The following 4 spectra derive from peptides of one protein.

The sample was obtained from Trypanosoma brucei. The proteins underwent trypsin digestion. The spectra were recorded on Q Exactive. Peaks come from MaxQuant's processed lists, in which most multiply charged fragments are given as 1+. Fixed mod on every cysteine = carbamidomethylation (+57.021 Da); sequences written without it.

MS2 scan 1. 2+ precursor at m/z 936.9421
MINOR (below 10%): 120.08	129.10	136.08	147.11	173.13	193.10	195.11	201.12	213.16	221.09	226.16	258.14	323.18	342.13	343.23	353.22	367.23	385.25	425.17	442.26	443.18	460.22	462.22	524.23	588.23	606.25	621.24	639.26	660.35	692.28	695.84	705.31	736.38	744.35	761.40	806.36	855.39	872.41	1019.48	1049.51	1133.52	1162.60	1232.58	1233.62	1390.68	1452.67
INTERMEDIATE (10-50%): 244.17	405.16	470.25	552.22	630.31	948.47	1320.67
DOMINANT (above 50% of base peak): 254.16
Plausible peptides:
- SLGYGYVNFQNPADAEK (prob. 99%)
Peak annotations: 147.11 = y1, 462.22 = y4, 630.31 = y6, 744.35 = y7, 872.41 = y8, 1019.48 = y9, 1133.52 = y10, 1232.58 = y11, 1452.67 = y13, 201.12 = b2, 258.14 = b3, 129.10 = y1-H2O, 855.39 = y8-NH3, 460.22 = b5-H2O, 173.13 = a2, 120.08 = F immonium, 136.08 = Y immonium

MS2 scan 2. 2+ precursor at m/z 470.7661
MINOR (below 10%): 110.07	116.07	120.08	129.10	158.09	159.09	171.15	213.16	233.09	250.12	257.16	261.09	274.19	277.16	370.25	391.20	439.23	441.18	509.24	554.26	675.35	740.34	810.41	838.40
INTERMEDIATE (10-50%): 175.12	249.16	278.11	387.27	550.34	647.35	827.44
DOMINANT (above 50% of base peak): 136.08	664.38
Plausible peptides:
- LYNYIVR (prob. 99%)
Peak annotations: 175.12 = y1, 274.19 = y2, 387.27 = y3, 550.34 = y4, 664.38 = y5, 827.44 = y6, 277.16 = b2, 391.20 = b3, 554.26 = b4, 158.09 = y1-NH3, 257.16 = y2-NH3, 370.25 = y3-NH3, 647.35 = y5-NH3, 810.41 = y6-NH3, 249.16 = a2, 213.16 = int(IV), 250.12 = int(YN-CO), 278.11 = int(YN), 441.18 = int(YNY), 136.08 = Y immonium

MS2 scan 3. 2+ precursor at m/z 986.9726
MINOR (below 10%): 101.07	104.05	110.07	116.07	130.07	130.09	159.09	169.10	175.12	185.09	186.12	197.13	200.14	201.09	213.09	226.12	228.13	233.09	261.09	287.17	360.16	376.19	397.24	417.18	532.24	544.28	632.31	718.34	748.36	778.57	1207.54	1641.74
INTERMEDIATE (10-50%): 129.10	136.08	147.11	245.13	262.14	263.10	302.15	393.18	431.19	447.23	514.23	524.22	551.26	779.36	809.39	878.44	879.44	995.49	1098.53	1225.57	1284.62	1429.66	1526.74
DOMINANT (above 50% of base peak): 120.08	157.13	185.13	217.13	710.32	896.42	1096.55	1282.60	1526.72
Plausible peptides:
- ALFDPFGETVSVSVMMDK (prob. 99%)
Peak annotations: 147.11 = y1, 262.14 = y2, 393.18 = y3, 524.22 = y4, 710.32 = y6, 809.39 = y7, 896.42 = y8, 995.49 = y9, 1096.55 = y10, 1225.57 = y11, 1282.60 = y12, 1429.66 = y13, 1526.72 = y14, 1641.74 = y15, 185.13 = b2, 447.23 = b4, 544.28 = b5, 748.36 = b7, 129.10 = y1-H2O, 130.09 = y1-NH3, 157.13 = a2, 185.09 = int(DP-CO), 213.09 = int(DP), 217.13 = int(PF-CO), 245.13 = int(PF), 263.10 = int(FD), 302.15 = int(PFG), 360.16 = int(FDP), 376.19 = int(LFD), 417.18 = int(DPFG), 431.19 = int(PFGE), 532.24 = int(PFGET), 104.05 = M immonium, 120.08 = F immonium

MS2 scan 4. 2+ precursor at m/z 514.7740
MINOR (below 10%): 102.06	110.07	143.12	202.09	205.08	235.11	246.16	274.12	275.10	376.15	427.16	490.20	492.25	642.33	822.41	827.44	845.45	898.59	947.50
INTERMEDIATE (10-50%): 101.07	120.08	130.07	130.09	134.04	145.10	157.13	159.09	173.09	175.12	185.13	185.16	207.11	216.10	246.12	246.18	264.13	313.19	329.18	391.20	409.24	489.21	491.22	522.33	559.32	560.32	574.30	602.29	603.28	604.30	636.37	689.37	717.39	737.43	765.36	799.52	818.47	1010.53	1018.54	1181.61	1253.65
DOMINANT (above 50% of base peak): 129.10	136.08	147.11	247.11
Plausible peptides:
- QYTNLYVK (prob. 99%)
Peak annotations: 147.11 = y1, 246.18 = y2, 409.24 = y3, 522.33 = y4, 636.37 = y5, 737.43 = y6, 129.10 = y1-H2O, 130.09 = y1-NH3, 274.12 = b2-H2O, 275.10 = b2-NH3, 376.15 = b3-NH3, 489.21 = b4-H2O, 602.29 = b5-H2O, 765.36 = b6-H2O, 101.07 = a1, 264.13 = a2, 329.18 = int(TNL), 391.20 = int(NLY), 492.25 = int(YTNL), 136.08 = Y immonium

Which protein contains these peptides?
Polyadenylate-binding protein (Tb09.211.2150, Q38DU2).

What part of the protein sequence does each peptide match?
SLGYGYVNFQNPADAEK (49-65), QYTNLYVK (182-189), ALFDPFGETVSVSVMMDK (306-323), LYNYIVR (501-507).

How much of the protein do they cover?
50 out of 555 residues (9%).